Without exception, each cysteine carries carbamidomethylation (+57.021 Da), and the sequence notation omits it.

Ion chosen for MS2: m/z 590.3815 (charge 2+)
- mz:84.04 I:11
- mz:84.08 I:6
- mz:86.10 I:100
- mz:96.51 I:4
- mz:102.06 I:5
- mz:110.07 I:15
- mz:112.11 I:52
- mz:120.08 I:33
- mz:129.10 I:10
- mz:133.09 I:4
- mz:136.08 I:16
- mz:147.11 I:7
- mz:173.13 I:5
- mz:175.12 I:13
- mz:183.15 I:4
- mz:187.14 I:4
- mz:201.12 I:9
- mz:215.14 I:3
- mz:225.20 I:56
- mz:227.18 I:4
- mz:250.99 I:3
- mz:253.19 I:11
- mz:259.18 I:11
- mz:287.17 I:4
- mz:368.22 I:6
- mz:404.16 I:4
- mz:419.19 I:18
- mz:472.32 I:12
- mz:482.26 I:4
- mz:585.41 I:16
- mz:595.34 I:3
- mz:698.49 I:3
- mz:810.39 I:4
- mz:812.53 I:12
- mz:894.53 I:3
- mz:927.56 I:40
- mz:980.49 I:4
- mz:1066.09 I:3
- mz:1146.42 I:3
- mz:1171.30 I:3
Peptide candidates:
1) (+26.02)-LLDNLLALIR (strong)
Intensity explained: 63% | Bonds covered: 6 of 9 | Organism: Homo sapiens | Neutral mass: 1178.748 Da | Stretches of unproven order: L1-L2, A7-I9
Ion assignments: imm L/I (86.10); a2+ (225.20); a1+ (112.11); y8+ (927.56); y5+ (585.41); y1+ (175.12); y7+ (812.53); y4+ (472.32); b2+ (253.19); b3+ (368.22); b4+ (482.26); internal LL (227.18); b5+ (595.34); y6+ (698.49)

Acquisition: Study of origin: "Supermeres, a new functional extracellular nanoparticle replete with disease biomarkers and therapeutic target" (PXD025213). This one is from Homo sapiens. The enzyme used for digestion was trypsin. The instrument was Q Exactive Plus, and the fragmentation method was HCD.